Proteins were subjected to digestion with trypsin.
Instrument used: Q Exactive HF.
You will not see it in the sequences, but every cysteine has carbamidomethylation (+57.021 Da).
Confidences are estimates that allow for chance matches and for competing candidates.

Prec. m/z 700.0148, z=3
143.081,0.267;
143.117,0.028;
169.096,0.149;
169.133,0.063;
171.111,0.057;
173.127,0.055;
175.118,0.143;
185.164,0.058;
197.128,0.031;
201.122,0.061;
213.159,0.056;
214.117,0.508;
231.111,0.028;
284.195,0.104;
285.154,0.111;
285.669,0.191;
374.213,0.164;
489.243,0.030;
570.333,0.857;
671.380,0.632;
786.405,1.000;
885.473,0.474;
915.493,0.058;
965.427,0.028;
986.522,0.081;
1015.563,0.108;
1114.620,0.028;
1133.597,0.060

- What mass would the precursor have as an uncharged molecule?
  The calculation (m/z − 1.00728) × 3 returns 2097.023 Da.

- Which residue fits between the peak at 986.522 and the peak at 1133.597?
  Observed 147.075, residue mass 147.068, matched to phenylalanine (F).

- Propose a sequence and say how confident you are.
  AAAAGFDTLM[Oxidation]FTVDTPVAGAR, high

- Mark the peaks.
  b2+: 143.081
int. VA-CO: 143.117
int. PV-CO: 169.133
int. VA: 171.111
int. TV-CO: 173.127
y1+: 175.118
int. PV: 197.128
int. TV: 201.122
b3+: 214.117
b4+: 285.154
y6++: 285.669
y4+: 374.213
b6+: 489.243
y6+: 570.333
y7+: 671.380
y8+: 786.405
y9+: 885.473
b10+: 965.427
y10+: 986.522
y11+: 1133.597

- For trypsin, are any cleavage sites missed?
  None.

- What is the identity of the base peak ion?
  For m/z 786.405, the assignment is y8+: the last 8 residues (DTPVAGAR), charge 1+.

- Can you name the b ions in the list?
  b2, b3, b4, b6 and b10.